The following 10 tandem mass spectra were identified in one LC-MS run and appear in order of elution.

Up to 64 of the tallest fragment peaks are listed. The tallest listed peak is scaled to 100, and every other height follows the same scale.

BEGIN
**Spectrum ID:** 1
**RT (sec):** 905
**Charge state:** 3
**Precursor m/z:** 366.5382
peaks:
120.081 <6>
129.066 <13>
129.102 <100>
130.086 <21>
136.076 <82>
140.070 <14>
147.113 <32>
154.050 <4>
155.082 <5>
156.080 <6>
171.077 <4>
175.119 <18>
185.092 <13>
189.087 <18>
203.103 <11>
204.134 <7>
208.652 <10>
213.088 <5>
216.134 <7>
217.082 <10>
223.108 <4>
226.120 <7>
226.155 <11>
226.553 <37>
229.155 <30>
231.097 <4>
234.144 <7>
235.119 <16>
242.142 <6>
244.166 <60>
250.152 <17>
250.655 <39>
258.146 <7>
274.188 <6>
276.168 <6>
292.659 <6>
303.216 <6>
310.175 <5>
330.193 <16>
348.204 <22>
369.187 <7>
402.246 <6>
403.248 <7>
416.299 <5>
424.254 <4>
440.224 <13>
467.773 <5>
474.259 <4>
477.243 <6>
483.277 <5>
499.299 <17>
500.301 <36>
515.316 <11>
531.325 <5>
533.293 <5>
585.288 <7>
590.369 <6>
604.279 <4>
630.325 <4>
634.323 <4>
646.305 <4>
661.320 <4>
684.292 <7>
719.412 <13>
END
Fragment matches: 129.102 y1-H2O; 136.076 imm Y; 244.166 y2; 147.113 y1; 130.086 y1-NH3; 719.412 y6; 226.155 y2-H2O; 590.369 y5; 120.081 imm F; 467.773 y8 2+; 223.108 a2; 424.254 y7 2+
Best candidate: YSKEAFKPK
Confidence: near certain, 99%
Precursor error: +1.0 ppm | Protein match: Alanine racemase (Ferpe_1270, H9UCV7) | Organism: Fervidobacterium pennivorans | Observed mass: 1096.593 Da

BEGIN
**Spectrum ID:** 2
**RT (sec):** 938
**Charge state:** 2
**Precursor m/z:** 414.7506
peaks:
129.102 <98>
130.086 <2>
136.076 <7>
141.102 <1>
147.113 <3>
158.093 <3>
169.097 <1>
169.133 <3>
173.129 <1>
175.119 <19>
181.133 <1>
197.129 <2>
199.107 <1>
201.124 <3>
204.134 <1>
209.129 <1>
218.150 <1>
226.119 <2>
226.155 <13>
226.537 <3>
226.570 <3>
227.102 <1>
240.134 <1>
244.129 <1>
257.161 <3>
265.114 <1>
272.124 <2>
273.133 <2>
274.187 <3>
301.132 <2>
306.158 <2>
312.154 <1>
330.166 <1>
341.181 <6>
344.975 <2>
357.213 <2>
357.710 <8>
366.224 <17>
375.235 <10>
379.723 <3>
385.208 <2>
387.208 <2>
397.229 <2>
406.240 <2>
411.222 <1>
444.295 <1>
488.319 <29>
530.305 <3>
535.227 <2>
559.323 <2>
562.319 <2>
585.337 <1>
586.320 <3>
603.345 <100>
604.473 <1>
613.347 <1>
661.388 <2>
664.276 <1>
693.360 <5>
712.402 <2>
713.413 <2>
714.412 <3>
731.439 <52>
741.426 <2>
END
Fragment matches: 603.345 y5; 731.439 y6; 488.319 y4; 175.119 y1; 366.224 y6 2+; 226.155 b2; 375.235 y3; 357.710 y6-NH3 2+; 341.181 b3; 714.412 y6-NH3; 586.320 y5-NH3; 201.124 int TV; 257.161 y2-NH3; 274.187 y2; 158.093 y1-NH3; 406.240 precursor-NH3 2+; 357.213 int KDI; 173.129 int TV-CO; 585.337 y5-H2O; 244.129 int KD; 312.154 int DIT-H2O; 330.166 int DIT; 209.129 b2-NH3
Best candidate: PKDITVR
Confidence: near certain, 99%
Precursor error: +0.2 ppm | Protein match: Iron-only hydrogenase system regulator (Ferpe_0286, H9UA84) | Organism: Fervidobacterium pennivorans | Observed mass: 827.487 Da

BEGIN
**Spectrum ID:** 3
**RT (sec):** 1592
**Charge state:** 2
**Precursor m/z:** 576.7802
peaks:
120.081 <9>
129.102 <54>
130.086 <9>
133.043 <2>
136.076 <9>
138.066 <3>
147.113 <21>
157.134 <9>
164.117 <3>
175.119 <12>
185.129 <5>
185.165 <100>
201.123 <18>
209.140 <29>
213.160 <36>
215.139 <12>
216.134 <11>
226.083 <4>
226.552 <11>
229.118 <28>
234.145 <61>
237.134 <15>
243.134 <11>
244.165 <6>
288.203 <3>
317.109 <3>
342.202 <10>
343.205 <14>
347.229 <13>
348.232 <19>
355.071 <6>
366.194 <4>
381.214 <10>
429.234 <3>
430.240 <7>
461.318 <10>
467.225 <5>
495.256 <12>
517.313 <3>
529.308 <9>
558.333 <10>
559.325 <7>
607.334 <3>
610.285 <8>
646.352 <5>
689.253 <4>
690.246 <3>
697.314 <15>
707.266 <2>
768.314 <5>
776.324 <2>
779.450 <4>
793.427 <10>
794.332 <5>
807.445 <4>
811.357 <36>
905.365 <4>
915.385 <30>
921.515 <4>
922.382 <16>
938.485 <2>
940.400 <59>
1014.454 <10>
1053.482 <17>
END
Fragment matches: 185.165 a2; 234.145 y2; 940.400 y8; 129.102 y1-H2O; 811.357 y7; 213.160 b2; 147.113 y1; 1053.482 y9; 922.382 y8-H2O; 697.314 y6; 215.139 int LE-CO; 495.256 y4; 216.134 y2-H2O; 243.134 int LE; 342.202 b3; 381.214 y3; 130.086 y1-NH3; 120.081 imm F; 610.285 y5; 794.332 y7-NH3; 317.109 int NSD
Best candidate: VLENSDNFSK
Confidence: near certain, 99%
Precursor error: -0.0 ppm | Protein match: Phosphohydrolase (Ferpe_1640, H9UDV5) | Organism: Fervidobacterium pennivorans | Observed mass: 1151.546 Da
Looks chimeric with: HVFGEDYER, 2+, precursor 576.26. Ions: 175.119 y1; 237.134 b2; 467.225 y3; 768.314 y6; 915.385 y7; 1014.454 y8

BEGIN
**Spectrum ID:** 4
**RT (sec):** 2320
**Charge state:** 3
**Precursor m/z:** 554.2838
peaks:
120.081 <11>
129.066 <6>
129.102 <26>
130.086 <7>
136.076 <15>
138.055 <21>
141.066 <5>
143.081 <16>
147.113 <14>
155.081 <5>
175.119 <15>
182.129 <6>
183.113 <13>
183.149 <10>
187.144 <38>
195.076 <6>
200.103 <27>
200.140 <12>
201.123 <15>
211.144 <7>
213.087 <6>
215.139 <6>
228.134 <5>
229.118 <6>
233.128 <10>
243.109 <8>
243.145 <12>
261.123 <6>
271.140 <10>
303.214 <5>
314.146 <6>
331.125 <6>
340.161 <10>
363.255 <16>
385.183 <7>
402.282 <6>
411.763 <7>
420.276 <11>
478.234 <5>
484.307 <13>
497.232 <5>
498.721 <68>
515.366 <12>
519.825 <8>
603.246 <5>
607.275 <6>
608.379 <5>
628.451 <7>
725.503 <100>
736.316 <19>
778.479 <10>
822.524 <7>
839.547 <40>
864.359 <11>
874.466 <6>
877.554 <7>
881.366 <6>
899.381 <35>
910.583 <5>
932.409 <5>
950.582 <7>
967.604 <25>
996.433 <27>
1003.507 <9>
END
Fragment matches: 187.144 a2; 129.102 y1-H2O; 147.113 y1; 1003.507 y8; 130.086 y1-NH3; 215.139 b2; 874.466 y7
Best candidate: TLTDNIENEELNKK
Confidence: very likely, 90%
Precursor error: -1.2 ppm | Protein match: Lipid A core-O-antigen ligase-like enyme (Ferpe_0250, H9UA53) | Organism: Fervidobacterium pennivorans | Observed mass: 1659.830 Da
Looks chimeric with: IPYEEAMEK, 2+, precursor 555.26. Ions: 211.144 b2; 478.234 y4; 607.275 y5; 736.316 y6; 899.381 y7; 996.433 y8

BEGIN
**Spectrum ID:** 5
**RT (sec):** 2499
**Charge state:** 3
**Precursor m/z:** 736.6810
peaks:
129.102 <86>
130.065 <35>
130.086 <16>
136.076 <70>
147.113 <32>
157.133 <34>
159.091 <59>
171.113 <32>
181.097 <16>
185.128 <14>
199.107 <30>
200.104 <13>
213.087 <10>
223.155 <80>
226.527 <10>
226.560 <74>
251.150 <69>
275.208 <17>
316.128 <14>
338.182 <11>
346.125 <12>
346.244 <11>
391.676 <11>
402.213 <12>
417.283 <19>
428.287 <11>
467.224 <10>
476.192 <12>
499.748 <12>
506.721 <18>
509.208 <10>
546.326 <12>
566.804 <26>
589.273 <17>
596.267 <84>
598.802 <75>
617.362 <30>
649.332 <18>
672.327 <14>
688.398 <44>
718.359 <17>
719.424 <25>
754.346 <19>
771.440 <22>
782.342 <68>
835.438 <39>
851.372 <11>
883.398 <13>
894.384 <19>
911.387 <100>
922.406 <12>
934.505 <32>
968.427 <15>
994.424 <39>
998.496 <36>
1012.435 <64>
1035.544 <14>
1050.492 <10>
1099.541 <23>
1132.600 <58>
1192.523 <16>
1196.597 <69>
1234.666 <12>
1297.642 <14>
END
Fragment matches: 911.387 b7; 129.102 y1-H2O; 596.267 b5; 223.155 a2; 598.802 y11 2+; 136.076 imm Y; 251.150 b2; 1196.597 y11; 782.342 b6; 1012.435 b8; 159.091 imm W; 1132.600 y11-CH4SO; 688.398 y7; 994.424 b8-H2O; 835.438 y8; 998.496 y9; 147.113 y1; 171.113 int TP-CO; 617.362 y6; 199.107 int TP; 566.804 y11-CH4SO 2+; 1099.541 y10; 771.440 y8-CH4SO; 754.346 a6; 417.283 y4; 649.332 y12 2+; 506.721 b8 2+; 275.208 y2; 1192.523 b10-H2O; 181.097 int TP-H2O; 130.086 y1-NH3; 316.128 int EW; 1297.642 y12; 1035.544 y10-CH4SO; 883.398 a7; 499.748 y9 2+; 346.125 int SEE; 546.326 y5; 338.182 b3; 346.244 y3; 391.676 b6 2+; 509.208 int PTYM[+15.9949]; 467.224 b4
Best candidate: HISEEWETPTYM[+15.9949]AAEAAKK
Confidence: near certain, 99%
Precursor error: +0.3 ppm | Protein match: 3-oxoacyl-(Acyl-carrier-protein) synthase III (Ferpe_0636, H9UB72) | Organism: Fervidobacterium pennivorans | Observed mass: 2207.021 Da

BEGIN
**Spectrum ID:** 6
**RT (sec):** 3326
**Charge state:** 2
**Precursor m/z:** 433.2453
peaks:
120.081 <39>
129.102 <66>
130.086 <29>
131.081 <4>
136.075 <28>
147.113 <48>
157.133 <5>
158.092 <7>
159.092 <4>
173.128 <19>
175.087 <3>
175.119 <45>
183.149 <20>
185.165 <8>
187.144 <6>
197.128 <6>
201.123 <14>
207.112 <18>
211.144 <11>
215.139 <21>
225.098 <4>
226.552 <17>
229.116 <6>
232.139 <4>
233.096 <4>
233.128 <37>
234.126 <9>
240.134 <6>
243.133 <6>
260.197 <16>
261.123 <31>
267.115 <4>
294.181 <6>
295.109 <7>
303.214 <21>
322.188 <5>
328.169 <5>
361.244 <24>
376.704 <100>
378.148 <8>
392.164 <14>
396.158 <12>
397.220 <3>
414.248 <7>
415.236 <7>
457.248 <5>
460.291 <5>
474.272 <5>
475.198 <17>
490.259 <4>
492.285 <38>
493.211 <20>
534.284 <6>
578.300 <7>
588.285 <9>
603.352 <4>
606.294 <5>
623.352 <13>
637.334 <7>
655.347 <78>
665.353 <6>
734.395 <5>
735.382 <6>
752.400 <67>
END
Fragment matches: 376.704 y6 2+; 655.347 y5; 752.400 y6; 129.102 y1-H2O; 147.113 y1; 492.285 y4; 233.128 int PY-CO; 261.123 int PY; 130.086 y1-NH3; 136.075 imm Y; 361.244 y3; 215.139 int TL; 183.149 a2; 493.211 int PYMT; 260.197 y2; 392.164 int PYM; 396.158 int YMT; 211.144 b2; 588.285 b5-H2O; 378.148 int YMT-H2O; 295.109 int YM; 578.300 a5; 637.334 y5-H2O; 187.144 int TL-CO; 197.128 int TL-H2O; 606.294 b5; 734.395 y6-H2O; 474.272 y4-H2O; 267.115 int YM-CO; 233.096 int MT
Best candidate: LPYMTLK
Confidence: near certain, 99%
Precursor error: -2.2 ppm | Protein match: Uncharacterized protein (Ferpe_1313, H9UCZ7) | Organism: Fervidobacterium pennivorans | Observed mass: 864.476 Da

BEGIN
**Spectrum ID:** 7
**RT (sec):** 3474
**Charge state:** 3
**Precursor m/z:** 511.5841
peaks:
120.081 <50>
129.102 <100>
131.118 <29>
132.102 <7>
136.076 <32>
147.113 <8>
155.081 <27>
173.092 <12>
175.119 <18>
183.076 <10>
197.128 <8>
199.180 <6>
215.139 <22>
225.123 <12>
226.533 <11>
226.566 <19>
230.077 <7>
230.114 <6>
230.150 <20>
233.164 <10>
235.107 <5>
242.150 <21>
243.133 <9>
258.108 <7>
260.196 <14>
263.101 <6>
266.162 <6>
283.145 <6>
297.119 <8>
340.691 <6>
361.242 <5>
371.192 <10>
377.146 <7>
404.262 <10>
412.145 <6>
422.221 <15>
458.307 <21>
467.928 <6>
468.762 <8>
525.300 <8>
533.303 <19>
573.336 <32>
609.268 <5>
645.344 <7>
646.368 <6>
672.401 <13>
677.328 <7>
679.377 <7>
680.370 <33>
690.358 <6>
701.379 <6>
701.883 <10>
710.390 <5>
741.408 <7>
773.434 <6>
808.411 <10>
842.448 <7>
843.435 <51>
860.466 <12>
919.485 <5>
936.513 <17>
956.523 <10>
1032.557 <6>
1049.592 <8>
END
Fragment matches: 843.435 y6; 120.081 imm F; 680.370 y5; 136.076 imm Y; 533.303 y4; 175.119 y1; 422.221 y6 2+; 173.092 a2; 956.523 y7; 404.262 y3; 183.076 b2-H2O; 297.119 b3-H2O; 377.146 int NDF; 412.145 b4-H2O; 340.691 y5 2+
Best candidate: EANDFIYFETKR
Confidence: near certain, 99%
Precursor error: -0.2 ppm | Protein match: Uncharacterized protein (Ferpe_0003, H9U9H3) | Organism: Fervidobacterium pennivorans | Observed mass: 1531.730 Da
Looks chimeric with: IQELIKENGFTKI, 3+, precursor 511.63. Ions: 132.102 y1; 242.150 b2; 260.196 y2; 361.242 y3; 371.192 b3; 679.377 y6; 936.513 y8; 1049.592 y9

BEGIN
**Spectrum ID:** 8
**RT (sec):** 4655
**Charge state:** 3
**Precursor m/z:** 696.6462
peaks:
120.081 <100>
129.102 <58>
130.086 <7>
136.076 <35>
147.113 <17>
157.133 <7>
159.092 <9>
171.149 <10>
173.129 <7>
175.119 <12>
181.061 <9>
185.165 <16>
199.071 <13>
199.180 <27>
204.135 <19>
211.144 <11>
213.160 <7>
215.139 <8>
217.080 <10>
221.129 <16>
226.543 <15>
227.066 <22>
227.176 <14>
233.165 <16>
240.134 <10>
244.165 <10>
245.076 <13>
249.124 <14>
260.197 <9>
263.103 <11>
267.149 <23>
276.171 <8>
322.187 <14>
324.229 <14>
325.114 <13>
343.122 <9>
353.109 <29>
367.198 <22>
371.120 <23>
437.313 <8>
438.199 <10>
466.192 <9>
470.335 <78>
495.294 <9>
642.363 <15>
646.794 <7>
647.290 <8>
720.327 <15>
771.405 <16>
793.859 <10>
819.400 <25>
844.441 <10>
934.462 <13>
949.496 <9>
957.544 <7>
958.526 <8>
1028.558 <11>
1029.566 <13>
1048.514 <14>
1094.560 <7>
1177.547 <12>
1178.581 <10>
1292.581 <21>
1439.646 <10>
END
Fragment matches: 120.081 imm F; 129.102 y1-H2O; 136.076 imm Y; 371.120 b4-H2O; 367.198 y3; 227.066 b2-H2O; 1292.581 y10; 204.135 y2; 147.113 y1; 771.405 y6; 720.327 y11 2+; 642.363 y5; 1048.514 y8; 934.462 y7; 245.076 b2; 1177.547 y9; 217.080 a2; 793.859 y12 2+; 1439.646 y11; 495.294 y4; 647.290 y10 2+ isotope; 646.794 y10 2+; 130.086 y1-NH3
Best candidate: EDGSLFFDENYEFKYGK
Confidence: near certain, 99%
Precursor error: +0.4 ppm | Protein match: Transketolase (Ferpe_1960, H9UER5) | Organism: Fervidobacterium pennivorans | Observed mass: 2086.917 Da

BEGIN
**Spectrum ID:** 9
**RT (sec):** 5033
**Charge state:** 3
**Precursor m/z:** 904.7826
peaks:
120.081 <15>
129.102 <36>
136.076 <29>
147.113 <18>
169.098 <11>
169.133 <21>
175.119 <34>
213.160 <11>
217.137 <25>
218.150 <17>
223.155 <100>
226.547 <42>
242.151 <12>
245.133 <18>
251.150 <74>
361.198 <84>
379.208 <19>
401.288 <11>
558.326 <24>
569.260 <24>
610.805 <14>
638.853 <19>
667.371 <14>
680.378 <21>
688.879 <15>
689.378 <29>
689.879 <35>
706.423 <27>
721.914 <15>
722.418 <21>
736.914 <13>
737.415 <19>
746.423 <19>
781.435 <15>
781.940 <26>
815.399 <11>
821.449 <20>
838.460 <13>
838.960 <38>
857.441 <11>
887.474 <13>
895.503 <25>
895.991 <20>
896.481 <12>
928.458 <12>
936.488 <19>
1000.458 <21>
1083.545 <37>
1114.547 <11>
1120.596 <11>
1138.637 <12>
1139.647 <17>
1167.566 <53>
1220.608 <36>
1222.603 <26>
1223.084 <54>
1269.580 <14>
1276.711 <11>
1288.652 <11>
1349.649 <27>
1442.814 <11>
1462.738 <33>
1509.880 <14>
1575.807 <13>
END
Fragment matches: 223.155 a2; 361.198 b3-H2O; 251.150 b2; 1223.084 y20-NH3 2+; 1167.566 y19 2+; 1083.545 y9; 1220.608 y10; 175.119 y1; 1462.738 y12; 136.076 imm Y; 1349.649 y11; 706.423 y6; 1222.603 y20-H2O 2+; 569.260 b9 2+; 1000.458 b8; 821.449 y7; 936.488 y8; 379.208 b3; 120.081 imm F; 610.805 y10 2+; 1575.807 y13; 242.151 int IQ; 815.399 b13 2+; 213.160 int VI
Best candidate: HIQPMTYEHILEHFDDTAFVIR
Confidence: near certain, 99%
Precursor error: +3.4 ppm | Protein match: Mismatch repair ATPase (MutS family) (Ferpe_0544, H9UAY9) | Organism: Fervidobacterium pennivorans | Observed mass: 2711.326 Da

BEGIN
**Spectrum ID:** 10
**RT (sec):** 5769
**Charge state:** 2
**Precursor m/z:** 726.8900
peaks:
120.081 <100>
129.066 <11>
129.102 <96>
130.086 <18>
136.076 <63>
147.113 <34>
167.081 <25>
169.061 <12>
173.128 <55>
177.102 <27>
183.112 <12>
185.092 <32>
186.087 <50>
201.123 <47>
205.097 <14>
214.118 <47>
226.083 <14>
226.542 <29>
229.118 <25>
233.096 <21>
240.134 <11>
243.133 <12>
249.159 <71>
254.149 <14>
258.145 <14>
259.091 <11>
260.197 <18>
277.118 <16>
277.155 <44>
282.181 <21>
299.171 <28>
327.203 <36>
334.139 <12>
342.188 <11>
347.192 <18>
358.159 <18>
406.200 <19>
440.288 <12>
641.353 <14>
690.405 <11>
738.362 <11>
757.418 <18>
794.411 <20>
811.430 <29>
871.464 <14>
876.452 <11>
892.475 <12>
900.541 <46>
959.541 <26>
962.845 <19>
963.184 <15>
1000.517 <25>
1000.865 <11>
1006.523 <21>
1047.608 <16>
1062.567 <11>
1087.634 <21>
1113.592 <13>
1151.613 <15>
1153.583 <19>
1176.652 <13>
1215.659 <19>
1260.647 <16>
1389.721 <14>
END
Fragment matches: 120.081 imm F; 129.102 y1-H2O; 173.128 a2; 201.123 b2; 147.113 y1; 1006.523 y8; 282.181 b3-H2O; 1153.583 y9; 260.197 y2; 130.086 y1-NH3; 183.112 b2-H2O; 892.475 y7
Best candidate: LSVFNNFEEILK
Confidence: near certain, 99%
Precursor error: -0.4 ppm | Protein match: Deoxyribodipyrimidine photo-lyase (Ferpe_1590, H9UDQ6) | Organism: Fervidobacterium pennivorans | Observed mass: 1451.765 Da
Looks chimeric with: YLEFPITTLDLK, 2+, precursor 726.90. Ions: 277.155 b2; 406.200 b3; 690.405 y6; 900.541 y8; 1047.608 y9; 1176.652 y10

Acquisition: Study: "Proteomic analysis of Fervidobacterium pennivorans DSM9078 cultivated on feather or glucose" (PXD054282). Taxon: Fervidobacterium pennivorans DSM 9078. The protein sample was treated with trypsin for digestion. Instrument = Orbitrap Exploris 480.